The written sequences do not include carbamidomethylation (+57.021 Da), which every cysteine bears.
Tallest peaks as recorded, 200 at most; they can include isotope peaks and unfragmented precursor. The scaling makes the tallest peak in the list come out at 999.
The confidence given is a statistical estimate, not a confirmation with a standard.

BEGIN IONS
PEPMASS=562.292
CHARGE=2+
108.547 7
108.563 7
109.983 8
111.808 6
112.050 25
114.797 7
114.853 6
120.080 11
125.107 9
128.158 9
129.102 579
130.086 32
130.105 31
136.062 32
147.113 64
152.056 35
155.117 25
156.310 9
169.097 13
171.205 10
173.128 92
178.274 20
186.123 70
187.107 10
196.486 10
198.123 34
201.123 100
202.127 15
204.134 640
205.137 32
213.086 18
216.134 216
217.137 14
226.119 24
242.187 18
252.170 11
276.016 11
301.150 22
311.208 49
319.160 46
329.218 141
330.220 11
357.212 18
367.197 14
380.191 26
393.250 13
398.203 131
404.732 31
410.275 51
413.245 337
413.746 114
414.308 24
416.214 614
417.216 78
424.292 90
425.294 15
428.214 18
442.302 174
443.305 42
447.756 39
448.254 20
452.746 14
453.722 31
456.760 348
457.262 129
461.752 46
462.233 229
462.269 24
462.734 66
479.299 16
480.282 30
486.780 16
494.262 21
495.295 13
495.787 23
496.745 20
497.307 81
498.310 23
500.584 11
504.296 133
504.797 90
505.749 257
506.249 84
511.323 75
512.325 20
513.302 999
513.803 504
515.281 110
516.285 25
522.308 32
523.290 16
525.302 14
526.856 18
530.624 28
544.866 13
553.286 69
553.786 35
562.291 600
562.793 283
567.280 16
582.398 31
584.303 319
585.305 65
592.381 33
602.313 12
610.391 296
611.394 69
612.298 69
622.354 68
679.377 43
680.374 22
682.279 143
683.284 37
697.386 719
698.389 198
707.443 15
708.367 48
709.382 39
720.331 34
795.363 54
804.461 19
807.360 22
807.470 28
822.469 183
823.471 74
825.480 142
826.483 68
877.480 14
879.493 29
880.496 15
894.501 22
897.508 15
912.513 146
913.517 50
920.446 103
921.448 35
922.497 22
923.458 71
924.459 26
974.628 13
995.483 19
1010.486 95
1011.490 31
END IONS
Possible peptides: {"LSKIS[Phospho]VPDGK": "99%"}
PTMs: phosphorylation on S5 | Calculated monoisotopic mass: 1122.5686 Da | Explained intensity: 86% | Precursor neutral mass: 1122.569 Da
Annotation:
147.113	y(1)
204.134	y(2)
319.160	y(3)
416.214	y(4)
515.281	y(5)
682.279	y(6)
795.363	y(7)
923.458	y(8)
462.233	y(8)^2
1010.486	y(9)
505.749	y(9)^2
201.123	b(2)
329.218	b(3)
442.302	b(4)
708.367	b(6)
920.446	b(8)
129.102	y(1)-18
130.086	y(1)-17
186.123	y(2)-18
187.107	y(2)-17
301.150	y(3)-18
398.203	y(4)-18
584.303	y(6)-98
697.386	y(7)-98
825.480	y(8)-98
413.245	y(8)-98^2
453.722	y(8)-17^2
912.513	y(9)-98
456.760	y(9)-98^2
496.745	y(9)-18^2
311.208	b(3)-18
424.292	b(4)-18
511.323	b(5)-98
610.391	b(6)-98
707.443	b(7)-98
822.469	b(8)-98
879.493	b(9)-98
173.128	a(2)
414.308	a(4)
680.374	a(6)
513.302	parent-98^2
553.286	parent-18^2
562.291	parent^2
198.123	SK-18 internal
213.086	PD internal
216.134	SK internal
242.187	KI internal
130.105	y(1)-18 isotope
202.127	b(2) isotope
205.137	y(2) isotope
217.137	SK internal isotope
330.220	b(3) isotope
413.746	y(8)-98^2 isotope
417.216	y(4) isotope
425.294	b(4)-18 isotope
443.305	b(4) isotope
457.262	y(9)-98^2 isotope
462.734	y(8)^2 isotope
506.249	y(9)^2 isotope
512.325	b(5)-98 isotope
513.803	parent-98^2 isotope
516.285	y(5) isotope
553.786	parent-18^2 isotope
562.793	parent^2 isotope
585.305	y(6)-98 isotope
611.394	b(6)-98 isotope
683.284	y(6) isotope
698.389	y(7)-98 isotope
823.471	b(8)-98 isotope
826.483	y(8)-98 isotope
880.496	b(9)-98 isotope
913.517	y(9)-98 isotope
921.448	b(8) isotope
924.459	y(8) isotope
1011.490	y(9) isotope

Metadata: Species listed for the study: Saccharomyces cerevisiae and Homo sapiens. Experimental condition: extract: phosphopeptides (Fe(III)-IMAC enrichment). Data were collected on Orbitrap Fusion Lumos.